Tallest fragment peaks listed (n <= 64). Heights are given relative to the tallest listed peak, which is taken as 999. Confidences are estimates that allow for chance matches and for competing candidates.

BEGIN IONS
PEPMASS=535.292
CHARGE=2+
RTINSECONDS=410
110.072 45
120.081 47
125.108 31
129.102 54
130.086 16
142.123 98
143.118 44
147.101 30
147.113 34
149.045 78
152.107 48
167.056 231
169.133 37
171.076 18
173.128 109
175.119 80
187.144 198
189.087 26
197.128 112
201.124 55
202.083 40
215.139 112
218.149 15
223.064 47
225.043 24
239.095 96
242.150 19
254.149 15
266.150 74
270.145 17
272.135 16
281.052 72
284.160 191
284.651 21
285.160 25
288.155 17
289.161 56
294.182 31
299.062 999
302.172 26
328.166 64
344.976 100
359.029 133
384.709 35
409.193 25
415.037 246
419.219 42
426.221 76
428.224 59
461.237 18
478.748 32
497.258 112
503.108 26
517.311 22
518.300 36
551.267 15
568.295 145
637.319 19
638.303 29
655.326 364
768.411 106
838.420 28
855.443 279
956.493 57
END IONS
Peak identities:
175.119	y(1) +R
289.161	y(2) +N
426.221	y(3) +H
497.258	y(4) +A
568.295	y(5) +A
284.651	y(5)(2+)
655.326	y(6) +S
328.166	y(6)(2+)
768.411	y(7) +L
384.709	y(7)(2+)
855.443	y(8) +S
428.224	y(8)(2+)
956.493	y(9) +T
478.748	y(9)(2+)
215.139	b(2) +LT
302.172	b(3) +S
272.135	y(2)-NH3
409.193	y(3)-NH3
551.267	y(5)-NH3
637.319	y(6)-H2O
638.303	y(6)-NH3
838.420	y(8)-NH3
419.219	y(8)-H2O(2+)
197.128	b(2)-H2O
284.160	b(3)-H2O
187.144	a(2)
171.076	int. TS-H2O
173.128	int. SL-CO
189.087	int. TS
201.124	int. SL
270.145	int. SLS-H2O
288.155	int. SLS
110.072	Imm-H
What it could be:
#1 LTSLSAAHNR | 0.99
PTMs: none
Backbone bonds with an ion: 9 of 9
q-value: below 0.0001
Protein match: EF-hand domain-containing protein (CHLRE_14g618750v5, A0A2K3CXT1)
Protein positions: 165-174
Neutral mass: 1068.569 Da
Order taken from the database: none

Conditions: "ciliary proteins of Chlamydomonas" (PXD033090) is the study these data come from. Sample organism: Chlamydomonas reinhardtii. Sample details: strain: 21gr (CC-1690, mt+); genotype: wild type; material: cilia. Digest: trypsin. Instrument = Q Exactive HF; fragmentation = HCD.